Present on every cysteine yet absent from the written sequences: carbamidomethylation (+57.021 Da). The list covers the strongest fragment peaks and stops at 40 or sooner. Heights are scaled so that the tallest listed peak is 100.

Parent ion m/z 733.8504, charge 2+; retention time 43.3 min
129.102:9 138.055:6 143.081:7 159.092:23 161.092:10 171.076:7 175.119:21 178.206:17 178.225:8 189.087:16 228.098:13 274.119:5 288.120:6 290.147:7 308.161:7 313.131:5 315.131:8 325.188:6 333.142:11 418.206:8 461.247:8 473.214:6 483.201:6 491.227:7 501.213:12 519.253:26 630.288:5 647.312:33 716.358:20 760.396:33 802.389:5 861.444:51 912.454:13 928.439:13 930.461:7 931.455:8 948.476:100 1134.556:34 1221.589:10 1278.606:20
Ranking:
* STGSWSTLQTQDR | almost certain
Modifications: none
Chemical formula: C60H95N19O24
Theoretical neutral mass: 1465.6797 Da
Intensity explained: 76%
Bonds covered: 11 of 12
Order not fixed by the main ion series: S1-T2
Ion assignments: 175.119 y1, 290.147 y2, 418.206 y3, 519.253 y4, 647.312 y5, 760.396 y6, 861.444 y7, 948.476 y8, 1134.556 y9, 1221.589 y10, 1278.606 y11, 189.087 b2, 333.142 b4, 630.288 y5-NH3, 930.461 y8-H2O, 931.455 y8-NH3, 171.076 b2-H2O, 228.098 b3-H2O, 315.131 b4-H2O, 501.213 b5-H2O, 161.092 a2, 274.119 internal-SW, 159.092 imm. W

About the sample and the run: Source organism: Macaca mulatta. Recorded for this sample: material: depleted plasma; health: cortical injury of primary motor cortex; time: 14 days after injury (before second infusion). Digest: trypsin. The instrument in this experiment was Orbitrap Fusion Lumos; ions were fragmented by HCD.